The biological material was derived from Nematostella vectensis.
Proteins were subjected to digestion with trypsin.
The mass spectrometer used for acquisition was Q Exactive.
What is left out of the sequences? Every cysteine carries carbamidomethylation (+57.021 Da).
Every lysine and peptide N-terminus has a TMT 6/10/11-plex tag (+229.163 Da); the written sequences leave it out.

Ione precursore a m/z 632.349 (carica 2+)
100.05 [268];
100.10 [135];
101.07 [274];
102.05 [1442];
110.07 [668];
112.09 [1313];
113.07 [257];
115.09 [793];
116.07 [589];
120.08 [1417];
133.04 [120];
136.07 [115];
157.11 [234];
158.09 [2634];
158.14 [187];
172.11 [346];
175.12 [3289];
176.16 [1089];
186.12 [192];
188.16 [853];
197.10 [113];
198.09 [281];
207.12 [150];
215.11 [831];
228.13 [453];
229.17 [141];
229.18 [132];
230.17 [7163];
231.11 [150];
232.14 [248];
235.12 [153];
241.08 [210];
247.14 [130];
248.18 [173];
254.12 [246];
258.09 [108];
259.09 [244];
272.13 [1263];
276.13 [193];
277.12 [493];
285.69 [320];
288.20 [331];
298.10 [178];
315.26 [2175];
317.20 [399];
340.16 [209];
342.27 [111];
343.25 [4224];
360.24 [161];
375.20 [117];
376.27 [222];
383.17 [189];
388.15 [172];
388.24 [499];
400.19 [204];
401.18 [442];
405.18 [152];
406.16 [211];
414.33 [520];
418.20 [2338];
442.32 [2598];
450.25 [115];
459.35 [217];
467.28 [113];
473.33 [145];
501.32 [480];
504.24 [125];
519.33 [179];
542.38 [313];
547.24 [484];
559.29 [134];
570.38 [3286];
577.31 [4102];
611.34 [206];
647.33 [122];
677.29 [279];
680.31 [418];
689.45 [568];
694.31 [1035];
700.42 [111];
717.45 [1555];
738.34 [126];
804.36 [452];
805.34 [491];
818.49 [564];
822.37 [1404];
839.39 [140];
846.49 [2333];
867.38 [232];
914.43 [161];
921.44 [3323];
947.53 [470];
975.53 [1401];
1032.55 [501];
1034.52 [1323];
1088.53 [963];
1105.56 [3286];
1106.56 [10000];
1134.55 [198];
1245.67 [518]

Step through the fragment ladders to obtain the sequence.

A precursor at m/z 632.349 with charge 2+ means a neutral mass of 1262.683 Da.

y ions, from the C-terminus, starting at water plus a proton (19.018):
y1 175.12: +156.10 = R
y2 232.14: +57.02 = G
y 418.20: +186.06 = a gap that could be W, or A + D, or E + G
y 547.24: +129.04 = E
y 694.31: +147.07 = F
y 822.37: +128.06 = Q
y 921.44: +99.07 = V
Subtract the last y ion from the whole peptide (MH+): 342.25 = L/I with the terminal +229.16

b ions, from the N-terminus, starting at a proton (1.007):
b1 343.25: +342.24 = L/I with the terminal +229.16
b2 442.32: +99.07 = V
b3 570.38: +128.06 = Q
b4 717.45: +147.07 = F
b5 846.49: +129.04 = E
b6 975.53: +129.04 = E
b7 1032.55: +57.02 = G
Step from the final b ion to the whole peptide (MH+ - H2O): 213.13 = a gap that could be G + R, or N + V

Spectrum assigned to LVQFEEGGR (calc. 1262.682 Da). The mass differences alone cannot distinguish L from I.

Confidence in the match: 99%
Peak labels:
| m/z | ion |
|---|---|
| 101.07 | imm Q |
| 102.05 | imm E |
| 112.09 | imm R-NH3 |
| 120.08 | imm F |
| 157.11 | y1-H2O |
| 158.09 | y1-NH3 |
| 175.12 | y1 |
| 215.11 | y2-NH3 |
| 228.13 | int. VQ |
| 230.17 | cleaved tag |
| 232.14 | y2 |
| 241.08 | int. EE-H2O |
| 259.09 | int. EE |
| 272.13 | y3-NH3 |
| 276.13 | int. QF |
| 277.12 | int. FE |
| 315.26 | a1 |
| 343.25 | b1 |
| 375.20 | int. VQF |
| 388.15 | int. FEE-H2O |
| 400.19 | y4-H2O |
| 401.18 | y4-NH3 |
| 405.18 | int. QFE |
| 406.16 | int. FEE |
| 414.33 | a2 |
| 418.20 | y4 |
| 442.32 | b2 |
| 504.24 | int. VQFE |
| 542.38 | a3 |
| 547.24 | y5 |
| 570.38 | b3 |
| 677.29 | y6-NH3 |
| 689.45 | a4 |
| 694.31 | y6 |
| 700.42 | b4-NH3 |
| 717.45 | b4 |
| 804.36 | y7-H2O |
| 805.34 | y7-NH3 |
| 818.49 | a5 |
| 822.37 | y7 |
| 846.49 | b5 |
| 921.44 | y8 |
| 947.53 | a6 |
| 975.53 | b6 |
| 1032.55 | b7 |